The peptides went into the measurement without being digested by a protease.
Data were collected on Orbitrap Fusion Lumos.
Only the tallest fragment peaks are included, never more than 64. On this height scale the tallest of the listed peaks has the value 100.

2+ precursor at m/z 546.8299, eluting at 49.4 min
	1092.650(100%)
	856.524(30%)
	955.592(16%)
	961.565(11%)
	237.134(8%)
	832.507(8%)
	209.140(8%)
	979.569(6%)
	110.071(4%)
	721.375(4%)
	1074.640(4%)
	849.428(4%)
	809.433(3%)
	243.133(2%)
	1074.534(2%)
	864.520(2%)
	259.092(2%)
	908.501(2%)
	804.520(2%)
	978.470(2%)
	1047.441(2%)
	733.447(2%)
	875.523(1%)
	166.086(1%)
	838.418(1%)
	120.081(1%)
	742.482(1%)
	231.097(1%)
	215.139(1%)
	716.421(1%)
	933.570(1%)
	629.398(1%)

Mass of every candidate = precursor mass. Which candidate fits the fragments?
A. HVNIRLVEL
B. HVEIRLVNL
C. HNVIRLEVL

Result: A, HVNIRLVEL.

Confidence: 99%
Ions assigned:
y5+ 629.398
y6+ 742.482
y7+ 856.524
y8+ 955.592
b2+ 237.134
b6+ 733.447
b7+ 832.507
b8+ 961.565
y2-H2O+ 243.133
b6-NH3+ 716.421
a2+ 209.140
a7+ 804.520
prec+ 1092.650
imm. H 110.071